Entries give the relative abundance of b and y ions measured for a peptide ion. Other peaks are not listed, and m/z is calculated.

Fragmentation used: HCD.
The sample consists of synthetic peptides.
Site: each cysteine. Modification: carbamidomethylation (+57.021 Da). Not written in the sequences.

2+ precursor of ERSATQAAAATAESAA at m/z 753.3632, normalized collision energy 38
161.092 (23%) y2
248.124 (12%) y3
286.151 (7%) b2
373.183 (17%) b3
377.167 (2%) y4
408.204 (100%) b8(2+)
443.723 (67%) b9(2+)
444.220 (20%) b4
479.241 (13%) b10(2+)
529.765 (15%) b11(2+)
545.268 (8%) b5
565.283 (2%) b12(2+)
620.289 (2%) y7
673.326 (27%) b6
744.363 (50%) b7
815.401 (84%) b8
886.438 (68%) b9
957.475 (56%) b10
1058.522 (24%) b11
1129.560 (18%) b12
1258.602 (14%) b13
1345.634 (1%) b14

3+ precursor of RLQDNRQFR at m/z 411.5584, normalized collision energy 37
175.119 (100%) y1
270.192 (15%) b2
322.187 (19%) y2
360.699 (57%) y5(2+)
392.215 (8%) b6(2+)
398.251 (14%) b3
450.246 (24%) y3
513.278 (54%) b4
538.783 (11%) y8(2+)
627.321 (9%) b5

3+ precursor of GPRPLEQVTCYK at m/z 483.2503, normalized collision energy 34
147.113 (20%) y1
155.081 (5%) b2
156.095 (2%) b3(2+)
204.621 (1%) b4(2+)
261.163 (4%) b5(2+)
286.131 (4%) y4(2+)
310.176 (44%) y2
311.183 (40%) b3
325.685 (24%) b6(2+)
389.714 (11%) b7(2+)
408.235 (6%) b4
439.248 (3%) b8(2+)
470.207 (38%) y3
521.319 (70%) b5
571.254 (100%) y4
650.362 (73%) b6
670.323 (40%) y5
778.421 (44%) b7
798.381 (10%) y6
877.489 (3%) b8